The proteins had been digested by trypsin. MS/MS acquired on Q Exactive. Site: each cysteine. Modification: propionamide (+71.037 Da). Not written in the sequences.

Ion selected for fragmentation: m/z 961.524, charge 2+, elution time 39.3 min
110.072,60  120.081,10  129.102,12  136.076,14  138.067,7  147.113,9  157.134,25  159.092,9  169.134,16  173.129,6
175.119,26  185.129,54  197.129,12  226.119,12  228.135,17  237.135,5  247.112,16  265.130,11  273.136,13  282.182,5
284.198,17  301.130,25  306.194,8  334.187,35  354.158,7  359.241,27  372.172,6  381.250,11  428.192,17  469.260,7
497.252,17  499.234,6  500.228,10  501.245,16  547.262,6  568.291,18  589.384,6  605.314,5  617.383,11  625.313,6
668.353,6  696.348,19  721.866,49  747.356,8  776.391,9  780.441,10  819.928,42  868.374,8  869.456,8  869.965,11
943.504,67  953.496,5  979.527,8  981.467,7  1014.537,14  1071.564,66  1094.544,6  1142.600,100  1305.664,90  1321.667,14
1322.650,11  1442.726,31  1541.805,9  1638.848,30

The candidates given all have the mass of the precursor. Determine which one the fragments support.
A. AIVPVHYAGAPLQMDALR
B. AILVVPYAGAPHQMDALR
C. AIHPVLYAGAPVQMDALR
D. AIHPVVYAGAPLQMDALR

AIVPVHYAGAPLQMDALR, choice A.

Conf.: firm
Peak annotations:
175.119 y1
359.241 y3
605.314 y5
943.504 y8
1014.537 y9
1071.564 y10
1142.600 y11
1305.664 y12
1442.726 y13
721.866 y13++
1541.805 y14
1638.848 y15
819.928 y15++
869.456 y16++
185.129 b2
284.198 b3
381.250 b4
617.383 b6
780.441 b7
157.134 a2
589.384 a6
169.134 internal VP-CO
197.129 internal VP
226.119 internal GAP
237.135 internal VH
273.136 internal HY-CO
282.182 internal APL
301.130 internal HY
334.187 internal PVH
497.252 internal PVHY
568.291 internal PVHYA
625.313 internal PVHYAG
110.072 imm(H)
136.076 imm(Y)
869.965 y16++ iso1